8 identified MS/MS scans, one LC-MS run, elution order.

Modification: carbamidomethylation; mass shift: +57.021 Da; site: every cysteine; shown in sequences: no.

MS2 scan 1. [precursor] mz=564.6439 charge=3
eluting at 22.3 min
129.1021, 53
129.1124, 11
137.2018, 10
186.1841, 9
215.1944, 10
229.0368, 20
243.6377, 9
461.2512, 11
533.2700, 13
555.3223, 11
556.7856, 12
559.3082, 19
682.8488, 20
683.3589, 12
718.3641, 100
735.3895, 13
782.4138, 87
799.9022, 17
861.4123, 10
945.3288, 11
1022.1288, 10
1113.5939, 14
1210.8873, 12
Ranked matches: {"KKASFLRAQERAAES": "90%"}
Calculated monoisotopic mass: 1690.9115 Da; Precursor mass error: -0.9 ppm; Protein's organism: Homo sapiens; Measured neutral mass: 1690.910 Da; Order not fixed by the main ion series: S4-R7, A8-E10, R11-S15
Assignments:
129.1021, 53 [b2++]
129.1124, 11 [immonium R]
137.2018, 10 [?]
186.1841, 9 [?]
215.1944, 10 [?]
229.0368, 20 [?]
243.6377, 9 [?]
461.2512, 11 [?]
533.2700, 13 [y5]
555.3223, 11 [?]
556.7856, 12 [y10-H2O++]
559.3082, 19 [?]
682.8488, 20 [y12++]
683.3589, 12 [?]
718.3641, 100 [y13++]
735.3895, 13 [?]
782.4138, 87 [y14++]
799.9022, 17 [?]
861.4123, 10 [y8]
945.3288, 11 [?]
1022.1288, 10 [?]
1113.5939, 14 [?]
1210.8873, 12 [?]

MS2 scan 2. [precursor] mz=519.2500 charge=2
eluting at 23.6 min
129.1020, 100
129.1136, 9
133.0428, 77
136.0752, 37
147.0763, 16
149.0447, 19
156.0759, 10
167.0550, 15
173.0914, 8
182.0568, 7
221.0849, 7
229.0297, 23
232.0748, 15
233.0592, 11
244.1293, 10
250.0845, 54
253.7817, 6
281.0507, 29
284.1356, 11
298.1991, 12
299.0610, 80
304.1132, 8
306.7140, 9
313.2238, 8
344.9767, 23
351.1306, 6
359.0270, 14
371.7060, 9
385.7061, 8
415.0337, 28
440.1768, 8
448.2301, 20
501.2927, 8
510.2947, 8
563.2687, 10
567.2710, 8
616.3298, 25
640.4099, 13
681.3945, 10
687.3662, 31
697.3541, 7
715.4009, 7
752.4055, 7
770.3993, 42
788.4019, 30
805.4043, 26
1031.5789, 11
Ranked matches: {"KALSTDATCA": "90%"}
Calculated monoisotopic mass: 1036.4859 Da; Precursor mass error: -0.4 ppm; Protein's organism: Homo sapiens; Measured neutral mass: 1036.485 Da; Order not fixed by the main ion series: K1-L3, S4-D6, C9-A10
Assignments:
129.1020, 100 [?]
129.1136, 9 [?]
133.0428, 77 [immonium C(cam)]
136.0752, 37 [?]
147.0763, 16 [?]
149.0447, 19 [?]
156.0759, 10 [?]
167.0550, 15 [?]
173.0914, 8 [?]
182.0568, 7 [?]
221.0849, 7 [?]
229.0297, 23 [?]
232.0748, 15 [y2-H2O]
233.0592, 11 [?]
244.1293, 10 [?]
250.0845, 54 [y2]
253.7817, 6 [?]
281.0507, 29 [?]
284.1356, 11 [?]
298.1991, 12 [?]
299.0610, 80 [?]
304.1132, 8 [int STD]
306.7140, 9 [?]
313.2238, 8 [b3]
344.9767, 23 [?]
351.1306, 6 [y3]
359.0270, 14 [?]
371.7060, 9 [?]
385.7061, 8 [b8-H2O++]
415.0337, 28 [?]
440.1768, 8 [?]
448.2301, 20 [?]
501.2927, 8 [?]
510.2947, 8 [?]
563.2687, 10 [?]
567.2710, 8 [?]
616.3298, 25 [b6]
640.4099, 13 [?]
681.3945, 10 [?]
687.3662, 31 [b7]
697.3541, 7 [?]
715.4009, 7 [?]
752.4055, 7 [?]
770.3993, 42 [b8-H2O]
788.4019, 30 [b8]
805.4043, 26 [?]
1031.5789, 11 [?]

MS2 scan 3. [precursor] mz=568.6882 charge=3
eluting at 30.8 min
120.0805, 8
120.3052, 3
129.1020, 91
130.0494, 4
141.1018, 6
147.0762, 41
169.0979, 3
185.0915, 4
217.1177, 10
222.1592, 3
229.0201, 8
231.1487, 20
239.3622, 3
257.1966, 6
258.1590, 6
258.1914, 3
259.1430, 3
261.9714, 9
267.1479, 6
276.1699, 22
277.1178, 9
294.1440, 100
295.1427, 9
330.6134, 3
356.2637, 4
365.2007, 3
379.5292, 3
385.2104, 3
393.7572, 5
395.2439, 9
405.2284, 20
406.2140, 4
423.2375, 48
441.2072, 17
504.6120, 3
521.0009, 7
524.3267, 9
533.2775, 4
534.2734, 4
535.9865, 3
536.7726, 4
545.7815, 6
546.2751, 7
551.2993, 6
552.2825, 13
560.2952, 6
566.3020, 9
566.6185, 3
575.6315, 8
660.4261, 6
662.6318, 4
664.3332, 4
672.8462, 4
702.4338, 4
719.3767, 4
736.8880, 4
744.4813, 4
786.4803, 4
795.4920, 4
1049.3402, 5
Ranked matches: {"KKVAIIRTPPKSPATP": "90%"}
Calculated monoisotopic mass: 1703.0458 Da; Precursor mass error: -1.8 ppm; Protein's organism: Homo sapiens; Measured neutral mass: 1703.043 Da; Order not fixed by the main ion series: A4-S12, P13-A14, T15-P16
Assignments:
120.0805, 8 [?]
120.3052, 3 [?]
129.1020, 91 [b2++]
130.0494, 4 [?]
141.1018, 6 [?]
147.0762, 41 [?]
169.0979, 3 [?]
185.0915, 4 [?]
217.1177, 10 [y2]
222.1592, 3 [?]
229.0201, 8 [?]
231.1487, 20 [?]
239.3622, 3 [?]
257.1966, 6 [b2]
258.1590, 6 [?]
258.1914, 3 [?]
259.1430, 3 [?]
261.9714, 9 [?]
267.1479, 6 [?]
276.1699, 22 [?]
277.1178, 9 [?]
294.1440, 100 [?]
295.1427, 9 [?]
330.6134, 3 [?]
356.2637, 4 [b3]
365.2007, 3 [?]
379.5292, 3 [?]
385.2104, 3 [y4]
393.7572, 5 [?]
395.2439, 9 [?]
405.2284, 20 [?]
406.2140, 4 [?]
423.2375, 48 [?]
441.2072, 17 [?]
504.6120, 3 [?]
521.0009, 7 [?]
524.3267, 9 [?]
533.2775, 4 [?]
534.2734, 4 [?]
535.9865, 3 [?]
536.7726, 4 [?]
545.7815, 6 [?]
546.2751, 7 [?]
551.2993, 6 [?]
552.2825, 13 [?]
560.2952, 6 [?]
566.3020, 9 [?]
566.6185, 3 [?]
575.6315, 8 [?]
660.4261, 6 [b12++]
662.6318, 4 [?]
664.3332, 4 [?]
672.8462, 4 [?]
702.4338, 4 [?]
719.3767, 4 [?]
736.8880, 4 [?]
744.4813, 4 [b14++]
786.4803, 4 [b15-NH3++]
795.4920, 4 [?]
1049.3402, 5 [?]

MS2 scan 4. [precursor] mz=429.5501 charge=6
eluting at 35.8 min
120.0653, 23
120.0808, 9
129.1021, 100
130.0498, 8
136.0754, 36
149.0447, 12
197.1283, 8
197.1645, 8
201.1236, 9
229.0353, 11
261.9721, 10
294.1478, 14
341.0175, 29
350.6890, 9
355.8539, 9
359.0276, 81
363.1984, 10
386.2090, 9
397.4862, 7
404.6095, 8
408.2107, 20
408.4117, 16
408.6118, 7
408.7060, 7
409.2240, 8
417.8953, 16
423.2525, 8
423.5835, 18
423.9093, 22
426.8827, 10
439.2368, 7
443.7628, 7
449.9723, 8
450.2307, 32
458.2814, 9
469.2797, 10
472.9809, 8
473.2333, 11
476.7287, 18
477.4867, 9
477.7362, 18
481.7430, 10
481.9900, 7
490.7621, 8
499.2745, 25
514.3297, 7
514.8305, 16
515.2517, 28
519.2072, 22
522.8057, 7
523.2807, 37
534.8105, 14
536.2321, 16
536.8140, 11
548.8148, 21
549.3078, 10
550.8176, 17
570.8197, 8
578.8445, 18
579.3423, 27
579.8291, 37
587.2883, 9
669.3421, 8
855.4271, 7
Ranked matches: {"KYEDIKSKEEQELHDIHSTRS": "90%"}
Calculated monoisotopic mass: 2571.2565 Da; Precursor mass error: +0.2 ppm; Protein's organism: Homo sapiens; Measured neutral mass: 2571.257 Da; Order not fixed by the main ion series: K1-D4, I5-E12, H14-D15, T19-S21
Assignments:
120.0653, 23 [?]
120.0808, 9 [?]
129.1021, 100 [?]
130.0498, 8 [?]
136.0754, 36 [immonium Y]
149.0447, 12 [?]
197.1283, 8 [?]
197.1645, 8 [?]
201.1236, 9 [?]
229.0353, 11 [?]
261.9721, 10 [?]
294.1478, 14 [y5++]
341.0175, 29 [?]
350.6890, 9 [y6++]
355.8539, 9 [y9+++]
359.0276, 81 [?]
363.1984, 10 [y3]
386.2090, 9 [?]
397.4862, 7 [?]
404.6095, 8 [?]
408.2107, 20 [?]
408.4117, 16 [?]
408.6118, 7 [?]
408.7060, 7 [?]
409.2240, 8 [?]
417.8953, 16 [?]
423.2525, 8 [?]
423.5835, 18 [?]
423.9093, 22 [?]
426.8827, 10 [?]
439.2368, 7 [?]
443.7628, 7 [?]
449.9723, 8 [?]
450.2307, 32 [y4]
458.2814, 9 [?]
469.2797, 10 [?]
472.9809, 8 [?]
473.2333, 11 [?]
476.7287, 18 [y8++]
477.4867, 9 [?]
477.7362, 18 [?]
481.7430, 10 [?]
481.9900, 7 [?]
490.7621, 8 [?]
499.2745, 25 [?]
514.3297, 7 [?]
514.8305, 16 [?]
515.2517, 28 [?]
519.2072, 22 [b4-NH3]
522.8057, 7 [?]
523.2807, 37 [?]
534.8105, 14 [?]
536.2321, 16 [b4]
536.8140, 11 [?]
548.8148, 21 [?]
549.3078, 10 [?]
550.8176, 17 [?]
570.8197, 8 [?]
578.8445, 18 [?]
579.3423, 27 [?]
579.8291, 37 [?]
587.2883, 9 [y5]
669.3421, 8 [?]
855.4271, 7 [?]

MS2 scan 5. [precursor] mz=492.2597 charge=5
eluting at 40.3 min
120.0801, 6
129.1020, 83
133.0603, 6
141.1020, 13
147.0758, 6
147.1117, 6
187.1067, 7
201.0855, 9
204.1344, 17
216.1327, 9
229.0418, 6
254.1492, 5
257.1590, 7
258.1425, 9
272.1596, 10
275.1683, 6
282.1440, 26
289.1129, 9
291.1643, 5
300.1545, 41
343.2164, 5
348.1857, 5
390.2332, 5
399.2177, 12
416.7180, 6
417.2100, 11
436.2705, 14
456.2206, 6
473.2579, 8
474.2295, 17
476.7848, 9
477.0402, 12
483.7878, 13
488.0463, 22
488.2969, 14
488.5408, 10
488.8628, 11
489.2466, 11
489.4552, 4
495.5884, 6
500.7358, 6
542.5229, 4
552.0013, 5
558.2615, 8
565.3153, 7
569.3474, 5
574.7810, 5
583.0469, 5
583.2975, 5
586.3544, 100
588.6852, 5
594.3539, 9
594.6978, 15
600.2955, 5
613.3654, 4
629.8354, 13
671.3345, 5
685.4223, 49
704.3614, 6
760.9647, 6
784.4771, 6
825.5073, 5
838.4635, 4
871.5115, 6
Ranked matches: {"KERQEAEEAKEALLQASRDQK": "90%"}
Calculated monoisotopic mass: 2456.2619 Da; Precursor mass error: +0.1 ppm; Protein's organism: Homo sapiens; Measured neutral mass: 2456.262 Da; Order not fixed by the main ion series: K1-E2, R3-E5, A6-E8, A9-K10, A12-L13, A16-D19
Assignments:
120.0801, 6 [?]
129.1020, 83 [y1-H2O]
133.0603, 6 [?]
141.1020, 13 [?]
147.0758, 6 [?]
147.1117, 6 [y1]
187.1067, 7 [?]
201.0855, 9 [?]
204.1344, 17 [?]
216.1327, 9 [?]
229.0418, 6 [?]
254.1492, 5 [?]
257.1590, 7 [y2-H2O]
258.1425, 9 [b2]
272.1596, 10 [?]
275.1683, 6 [y2]
282.1440, 26 [?]
289.1129, 9 [?]
291.1643, 5 [?]
300.1545, 41 [?]
343.2164, 5 [?]
348.1857, 5 [?]
390.2332, 5 [?]
399.2177, 12 [?]
416.7180, 6 [y7++]
417.2100, 11 [?]
436.2705, 14 [?]
456.2206, 6 [?]
473.2579, 8 [y8++]
474.2295, 17 [?]
476.7848, 9 [?]
477.0402, 12 [?]
483.7878, 13 [?]
488.0463, 22 [?]
488.2969, 14 [?]
488.5408, 10 [?]
488.8628, 11 [?]
489.2466, 11 [?]
489.4552, 4 [?]
495.5884, 6 [?]
500.7358, 6 [b8++]
542.5229, 4 [?]
552.0013, 5 [?]
558.2615, 8 [?]
565.3153, 7 [y10++]
569.3474, 5 [?]
574.7810, 5 [?]
583.0469, 5 [?]
583.2975, 5 [?]
586.3544, 100 [?]
588.6852, 5 [?]
594.3539, 9 [?]
594.6978, 15 [?]
600.2955, 5 [b10++]
613.3654, 4 [?]
629.8354, 13 [y11++]
671.3345, 5 [b5]
685.4223, 49 [?]
704.3614, 6 [y6]
760.9647, 6 [?]
784.4771, 6 [?]
825.5073, 5 [?]
838.4635, 4 [?]
871.5115, 6 [?]

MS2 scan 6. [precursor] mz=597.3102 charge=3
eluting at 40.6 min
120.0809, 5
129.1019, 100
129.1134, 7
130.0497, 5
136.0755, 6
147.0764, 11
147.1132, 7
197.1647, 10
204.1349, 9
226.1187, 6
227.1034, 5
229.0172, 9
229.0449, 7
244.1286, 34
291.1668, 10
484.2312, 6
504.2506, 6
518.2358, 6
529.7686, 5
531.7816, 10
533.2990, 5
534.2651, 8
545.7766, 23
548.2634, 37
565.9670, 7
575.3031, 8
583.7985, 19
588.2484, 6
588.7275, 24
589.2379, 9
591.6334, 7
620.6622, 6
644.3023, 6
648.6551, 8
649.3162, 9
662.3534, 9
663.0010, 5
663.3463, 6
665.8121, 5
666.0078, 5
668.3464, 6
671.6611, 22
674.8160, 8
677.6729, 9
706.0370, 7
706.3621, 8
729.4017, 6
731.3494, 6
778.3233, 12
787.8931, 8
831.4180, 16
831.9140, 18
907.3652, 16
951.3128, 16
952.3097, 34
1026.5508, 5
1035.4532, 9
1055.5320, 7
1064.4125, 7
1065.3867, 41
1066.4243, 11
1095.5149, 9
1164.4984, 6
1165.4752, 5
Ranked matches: {"KSLLALEKEEEEERS": "90%"}
Calculated monoisotopic mass: 1788.9105 Da; Precursor mass error: -1.0 ppm; Protein's organism: Homo sapiens; Measured neutral mass: 1788.909 Da; Order not fixed by the main ion series: A5-L6, E10-S15
Assignments:
120.0809, 5 [?]
129.1019, 100 [?]
129.1134, 7 [immonium R]
130.0497, 5 [?]
136.0755, 6 [?]
147.0764, 11 [?]
147.1132, 7 [?]
197.1647, 10 [?]
204.1349, 9 [?]
226.1187, 6 [?]
227.1034, 5 [?]
229.0172, 9 [?]
229.0449, 7 [?]
244.1286, 34 [?]
291.1668, 10 [?]
484.2312, 6 [?]
504.2506, 6 [?]
518.2358, 6 [y8++]
529.7686, 5 [?]
531.7816, 10 [?]
533.2990, 5 [?]
534.2651, 8 [?]
545.7766, 23 [?]
548.2634, 37 [?]
565.9670, 7 [?]
575.3031, 8 [?]
583.7985, 19 [?]
588.2484, 6 [?]
588.7275, 24 [?]
589.2379, 9 [?]
591.6334, 7 [prec-NH3+++]
620.6622, 6 [?]
644.3023, 6 [?]
648.6551, 8 [?]
649.3162, 9 [?]
662.3534, 9 [?]
663.0010, 5 [?]
663.3463, 6 [?]
665.8121, 5 [y11-H2O++]
666.0078, 5 [?]
668.3464, 6 [?]
671.6611, 22 [?]
674.8160, 8 [y11++]
677.6729, 9 [?]
706.0370, 7 [?]
706.3621, 8 [?]
729.4017, 6 [?]
731.3494, 6 [y12++]
778.3233, 12 [y6]
787.8931, 8 [y13++]
831.4180, 16 [y14++]
831.9140, 18 [y14++ M+1]
907.3652, 16 [y7]
951.3128, 16 [?]
952.3097, 34 [?]
1026.5508, 5 [?]
1035.4532, 9 [y8]
1055.5320, 7 [?]
1064.4125, 7 [?]
1065.3867, 41 [?]
1066.4243, 11 [?]
1095.5149, 9 [?]
1164.4984, 6 [y9]
1165.4752, 5 [?]

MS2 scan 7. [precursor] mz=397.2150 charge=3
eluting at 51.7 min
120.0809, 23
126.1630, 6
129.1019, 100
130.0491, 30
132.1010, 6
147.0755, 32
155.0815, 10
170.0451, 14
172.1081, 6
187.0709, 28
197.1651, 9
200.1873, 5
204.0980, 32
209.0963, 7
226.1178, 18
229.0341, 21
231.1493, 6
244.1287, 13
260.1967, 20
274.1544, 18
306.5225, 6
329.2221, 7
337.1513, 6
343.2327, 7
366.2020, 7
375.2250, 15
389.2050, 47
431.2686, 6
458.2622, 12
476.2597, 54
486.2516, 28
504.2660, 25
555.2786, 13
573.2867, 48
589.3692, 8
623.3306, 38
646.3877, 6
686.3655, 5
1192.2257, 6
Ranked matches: {"KTIDDLEDKL": "99%"}
Calculated monoisotopic mass: 1188.6238 Da; Precursor mass error: -0.5 ppm; Protein's organism: Homo sapiens; Measured neutral mass: 1188.623 Da; Order not fixed by the main ion series: K1-I3
Assignments:
120.0809, 23 [?]
126.1630, 6 [?]
129.1019, 100 [?]
130.0491, 30 [?]
132.1010, 6 [y1]
147.0755, 32 [?]
155.0815, 10 [?]
170.0451, 14 [?]
172.1081, 6 [?]
187.0709, 28 [?]
197.1651, 9 [?]
200.1873, 5 [?]
204.0980, 32 [?]
209.0963, 7 [?]
226.1178, 18 [?]
229.0341, 21 [?]
231.1493, 6 [?]
244.1287, 13 [?]
260.1967, 20 [y2]
274.1544, 18 [?]
306.5225, 6 [?]
329.2221, 7 [?]
337.1513, 6 [?]
343.2327, 7 [b3]
366.2020, 7 [?]
375.2250, 15 [y3]
389.2050, 47 [?]
431.2686, 6 [?]
458.2622, 12 [b4]
476.2597, 54 [?]
486.2516, 28 [y4-H2O]
504.2660, 25 [y4]
555.2786, 13 [b5-H2O]
573.2867, 48 [b5]
589.3692, 8 [?]
623.3306, 38 [?]
646.3877, 6 [?]
686.3655, 5 [b6]
1192.2257, 6 [?]

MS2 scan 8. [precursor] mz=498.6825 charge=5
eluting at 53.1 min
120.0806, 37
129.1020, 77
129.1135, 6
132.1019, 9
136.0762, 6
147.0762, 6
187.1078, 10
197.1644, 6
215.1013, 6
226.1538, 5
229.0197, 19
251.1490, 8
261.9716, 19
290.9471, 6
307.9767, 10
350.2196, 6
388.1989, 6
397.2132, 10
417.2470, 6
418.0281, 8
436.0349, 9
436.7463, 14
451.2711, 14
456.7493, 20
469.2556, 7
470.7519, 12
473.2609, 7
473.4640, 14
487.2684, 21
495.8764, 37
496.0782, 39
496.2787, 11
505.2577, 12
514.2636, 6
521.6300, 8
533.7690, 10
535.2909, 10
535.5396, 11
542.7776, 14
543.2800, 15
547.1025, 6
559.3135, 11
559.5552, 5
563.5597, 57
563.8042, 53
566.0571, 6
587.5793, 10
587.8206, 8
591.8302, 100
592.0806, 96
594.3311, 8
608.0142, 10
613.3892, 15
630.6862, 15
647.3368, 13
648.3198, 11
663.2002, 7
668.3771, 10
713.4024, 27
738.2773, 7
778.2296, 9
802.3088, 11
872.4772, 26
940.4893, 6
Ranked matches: {"KQMVIDVLHPGKATVPKTEIRE": "90%"}
Calculated monoisotopic mass: 2488.3836 Da; Precursor mass error: -3.0 ppm; Protein's organism: Homo sapiens; Measured neutral mass: 2488.376 Da; Order not fixed by the main ion series: K1-M3, D6-V7, P10-V15, P16-K17, T18-E19, I20-E22
Assignments:
120.0806, 37 [b2-H2O++]
129.1020, 77 [?]
129.1135, 6 [immonium R]
132.1019, 9 [?]
136.0762, 6 [?]
147.0762, 6 [?]
187.1078, 10 [?]
197.1644, 6 [?]
215.1013, 6 [?]
226.1538, 5 [?]
229.0197, 19 [?]
251.1490, 8 [?]
261.9716, 19 [?]
290.9471, 6 [?]
307.9767, 10 [?]
350.2196, 6 [int VLH]
388.1989, 6 [b3]
397.2132, 10 [?]
417.2470, 6 [y3]
418.0281, 8 [?]
436.0349, 9 [?]
436.7463, 14 [y7++]
451.2711, 14 [?]
456.7493, 20 [?]
469.2556, 7 [b4-H2O]
470.7519, 12 [?]
473.2609, 7 [?]
473.4640, 14 [?]
487.2684, 21 [b4]
495.8764, 37 [?]
496.0782, 39 [?]
496.2787, 11 [?]
505.2577, 12 [?]
514.2636, 6 [?]
521.6300, 8 [y14+++]
533.7690, 10 [?]
535.2909, 10 [?]
535.5396, 11 [?]
542.7776, 14 [?]
543.2800, 15 [?]
547.1025, 6 [?]
559.3135, 11 [y15+++]
559.5552, 5 [?]
563.5597, 57 [?]
563.8042, 53 [y10-NH3++]
566.0571, 6 [?]
587.5793, 10 [?]
587.8206, 8 [?]
591.8302, 100 [?]
592.0806, 96 [?]
594.3311, 8 [?]
608.0142, 10 [?]
613.3892, 15 [?]
630.6862, 15 [y17+++]
647.3368, 13 [y5]
648.3198, 11 [?]
663.2002, 7 [?]
668.3771, 10 [y18+++]
713.4024, 27 [y13++]
738.2773, 7 [?]
778.2296, 9 [?]
802.3088, 11 [?]
872.4772, 26 [y7]
940.4893, 6 [?]

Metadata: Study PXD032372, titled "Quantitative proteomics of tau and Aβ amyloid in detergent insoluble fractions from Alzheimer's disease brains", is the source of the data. Taxon: Homo sapiens. Experimental condition: material: frontal cortex; clinical group: Alzheimer's disease. Enzymatic digestion was performed using Lys-N. Fragment spectra were generated by HCD and measured on Orbitrap Eclipse.